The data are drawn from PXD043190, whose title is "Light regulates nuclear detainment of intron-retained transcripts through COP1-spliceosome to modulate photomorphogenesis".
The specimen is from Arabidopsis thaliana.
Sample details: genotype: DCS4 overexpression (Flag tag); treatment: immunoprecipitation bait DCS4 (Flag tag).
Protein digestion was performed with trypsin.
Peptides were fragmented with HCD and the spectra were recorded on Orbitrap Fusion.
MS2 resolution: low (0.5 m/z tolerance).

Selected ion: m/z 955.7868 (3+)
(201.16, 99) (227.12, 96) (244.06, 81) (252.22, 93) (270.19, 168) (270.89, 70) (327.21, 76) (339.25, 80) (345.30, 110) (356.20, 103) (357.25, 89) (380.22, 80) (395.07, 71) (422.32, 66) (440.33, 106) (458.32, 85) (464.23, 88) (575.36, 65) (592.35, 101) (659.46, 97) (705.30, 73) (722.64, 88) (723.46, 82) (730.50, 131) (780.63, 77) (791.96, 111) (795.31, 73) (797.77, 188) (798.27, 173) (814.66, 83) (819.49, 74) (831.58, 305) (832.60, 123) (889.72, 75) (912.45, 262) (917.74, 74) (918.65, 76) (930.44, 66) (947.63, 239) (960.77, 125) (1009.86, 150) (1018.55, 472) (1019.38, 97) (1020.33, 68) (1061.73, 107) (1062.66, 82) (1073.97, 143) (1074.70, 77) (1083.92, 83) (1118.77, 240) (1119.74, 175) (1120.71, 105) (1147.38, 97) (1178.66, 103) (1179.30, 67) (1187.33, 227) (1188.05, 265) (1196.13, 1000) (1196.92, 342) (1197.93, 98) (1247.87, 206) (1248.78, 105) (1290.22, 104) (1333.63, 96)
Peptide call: LSSSTPEEPDHNKPVEGTETATRPATN - probable
Molecular formula: C118H189N35O48; Calculated monoisotopic mass: 2864.3424 Da; Precursor error: -1.3 ppm; Cleavages seen: 9 of 26; Measured neutral mass: 2864.339 Da; Cleavage: one end was not made by the enzyme; Residues the ladder does not order: L1-S2, S3-T5, E7-K13, P14-V15, T18-T20, T22-N27
Fragment matches:
- 201.16: b2
- 458.32: b5-18
- 659.46: y6
- 722.64: y14^2+
- 730.50: y7
- 797.77: y22^3+
- 831.58: y8 or b8
- 960.77: y9 or y18-18^2+
- 1061.73: y10
- 1062.66: y10 13C
- 1118.77: y11
- 1119.74: y11 13C
- 1147.38: y21^2+
- 1247.87: y12
- 1248.78: y12 13C